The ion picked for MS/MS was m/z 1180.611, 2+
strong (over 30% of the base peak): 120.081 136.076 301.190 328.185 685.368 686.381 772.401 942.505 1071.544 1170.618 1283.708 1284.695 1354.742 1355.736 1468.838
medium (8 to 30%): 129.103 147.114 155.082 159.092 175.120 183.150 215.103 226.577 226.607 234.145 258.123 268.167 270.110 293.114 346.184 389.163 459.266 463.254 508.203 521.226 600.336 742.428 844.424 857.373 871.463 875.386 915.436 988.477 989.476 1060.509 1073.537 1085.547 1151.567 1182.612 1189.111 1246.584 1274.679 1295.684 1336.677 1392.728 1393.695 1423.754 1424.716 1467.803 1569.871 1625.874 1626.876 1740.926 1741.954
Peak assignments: 175.120 = y1 +R; 346.184 = y3 +GN; 459.266 = y4 +L; 685.368 = y6 +PE; 772.401 = y7 +S; 871.463 = y8 +V; 942.505 = y9 +A; 1071.544 = y10 +E; 1170.618 = y11 +V; 1283.708 = y12 +I; 1354.742 = y13 +A; 1467.803 = y14 +I; 1625.874 = y16 +GT; 1740.926 = y17 +N[+0.9840]; 1073.537 = y20(2+) +LYE; 215.103 = b2 +VD; 328.185 = b3 +L; 875.386 = b8-H2O; 988.477 = b9-H2O; 293.114 = YE internal; 521.226 = DLYE internal; 136.076 = Imm-Y; 989.476 = b9-H2O isotope; 1355.736 = y13 isotope
Hits:
  VDLYEN[+0.9840]GTIAIVEAVSPELGNR - fair
Measured neutral mass: 2359.207 Da

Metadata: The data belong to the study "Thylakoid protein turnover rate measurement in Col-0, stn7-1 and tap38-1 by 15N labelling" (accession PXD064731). Taxon: Arabidopsis thaliana. Experimental condition: strain: Col-0; genotype: wild type; treatment: 15N metabolic labelling. The protease here was trypsin. Instrument used: Orbitrap Exploris 240. Fragmentation used: HCD.